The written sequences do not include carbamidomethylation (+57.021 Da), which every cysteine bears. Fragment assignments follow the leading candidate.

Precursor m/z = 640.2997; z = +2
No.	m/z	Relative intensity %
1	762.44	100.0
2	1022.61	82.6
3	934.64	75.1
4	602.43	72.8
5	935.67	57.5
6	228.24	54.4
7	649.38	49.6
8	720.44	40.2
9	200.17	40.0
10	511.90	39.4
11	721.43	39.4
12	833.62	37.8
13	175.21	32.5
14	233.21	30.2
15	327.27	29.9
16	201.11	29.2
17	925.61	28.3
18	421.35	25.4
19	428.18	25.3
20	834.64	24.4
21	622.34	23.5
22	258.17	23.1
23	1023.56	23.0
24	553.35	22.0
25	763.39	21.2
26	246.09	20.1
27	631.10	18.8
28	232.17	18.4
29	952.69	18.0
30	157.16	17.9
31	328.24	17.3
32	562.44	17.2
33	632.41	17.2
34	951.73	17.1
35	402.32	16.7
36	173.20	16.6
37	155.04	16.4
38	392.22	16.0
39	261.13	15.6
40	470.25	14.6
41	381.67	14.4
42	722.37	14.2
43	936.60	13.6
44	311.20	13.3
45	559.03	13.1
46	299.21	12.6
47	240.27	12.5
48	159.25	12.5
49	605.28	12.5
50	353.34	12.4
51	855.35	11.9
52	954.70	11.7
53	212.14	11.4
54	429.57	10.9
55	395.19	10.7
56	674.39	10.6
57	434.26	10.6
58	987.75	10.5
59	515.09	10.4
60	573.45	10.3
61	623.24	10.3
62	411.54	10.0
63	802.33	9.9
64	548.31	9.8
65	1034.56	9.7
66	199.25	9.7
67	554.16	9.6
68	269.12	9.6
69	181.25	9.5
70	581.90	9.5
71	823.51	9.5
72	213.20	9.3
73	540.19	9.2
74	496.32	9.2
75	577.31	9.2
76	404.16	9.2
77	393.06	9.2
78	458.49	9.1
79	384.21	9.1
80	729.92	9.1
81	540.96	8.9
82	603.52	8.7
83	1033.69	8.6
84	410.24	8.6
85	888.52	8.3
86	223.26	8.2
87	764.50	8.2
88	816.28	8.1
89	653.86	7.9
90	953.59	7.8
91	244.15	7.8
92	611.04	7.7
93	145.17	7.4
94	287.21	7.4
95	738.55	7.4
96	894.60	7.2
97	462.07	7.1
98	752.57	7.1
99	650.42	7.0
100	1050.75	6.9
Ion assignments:
175.21 → y1 +R
232.17 → y2 +G
392.22 → y3 +C
602.43 → y5 +PI
762.44 → y6 +C
925.61 → y7 +Y
1022.61 → y8 +P
511.90 → y8++
562.44 → y9++ +T
157.16 → b2 +VG
258.17 → b3 +T
888.52 → b8
240.27 → b3-H2O
327.27 → a4
603.52 → y5 13C
763.39 → y6 13C
1023.56 → y8 13C
Candidate peptides:
1) VGTPYCPICGR: 99%
Modified residues: only the fixed ones; Formula: C54H86N16O16S2; Bonds covered: 8 of 10; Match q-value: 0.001; Neutral mass: 1278.585 Da

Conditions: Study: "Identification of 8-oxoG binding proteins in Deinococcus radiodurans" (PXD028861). The sample material stems from Deinococcus radiodurans R1 = ATCC 13939 = DSM 20539. The sample: strain: R1 (ATCC 13939); material: whole-cell lysate; genotype: wild type; treatment: 8-oxoG-modified RNA bait; medium: TGY; time: harvested at OD600 0.8; extract: RNA affinity pull-down eluate. Protease: trypsin. The experiment used HCD for fragmentation. Fragment tolerance: 0.5 m/z.